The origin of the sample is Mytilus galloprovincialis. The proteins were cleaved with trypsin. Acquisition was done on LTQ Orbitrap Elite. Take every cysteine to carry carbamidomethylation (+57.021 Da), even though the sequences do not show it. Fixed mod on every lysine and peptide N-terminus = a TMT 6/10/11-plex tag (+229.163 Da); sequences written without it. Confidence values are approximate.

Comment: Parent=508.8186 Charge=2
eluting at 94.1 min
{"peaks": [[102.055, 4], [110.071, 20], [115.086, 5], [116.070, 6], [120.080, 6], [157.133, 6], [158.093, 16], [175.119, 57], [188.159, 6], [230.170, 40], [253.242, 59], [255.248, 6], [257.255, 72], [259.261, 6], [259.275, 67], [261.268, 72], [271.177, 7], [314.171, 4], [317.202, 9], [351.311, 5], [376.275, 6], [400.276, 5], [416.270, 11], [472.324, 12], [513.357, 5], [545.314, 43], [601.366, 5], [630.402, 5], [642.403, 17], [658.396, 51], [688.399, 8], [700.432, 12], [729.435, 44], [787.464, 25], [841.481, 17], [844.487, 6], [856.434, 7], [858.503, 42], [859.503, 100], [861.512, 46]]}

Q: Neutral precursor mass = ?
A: Neutral mass = 2 × (m/z − 1.00728) = 1015.623 Da.

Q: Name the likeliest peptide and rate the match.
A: SVELAIR
Assignment confidence: firm
Lower-ranked matches: nothing close

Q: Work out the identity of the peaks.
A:
175.119  y1
658.396  b4
729.435  b5
545.314  b3
230.170  whole tag
158.093  y1-NH3
472.324  y4
700.432  y6
416.270  b2
317.202  b1
271.177  y2-NH3
630.402  a4
601.366  y5
102.055  imm. E
314.171  internal ELA

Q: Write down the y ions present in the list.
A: y1, y4, y5 and y6.

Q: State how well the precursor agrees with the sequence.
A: The m/z should be 508.8187 in theory, so the error is -0.2 ppm.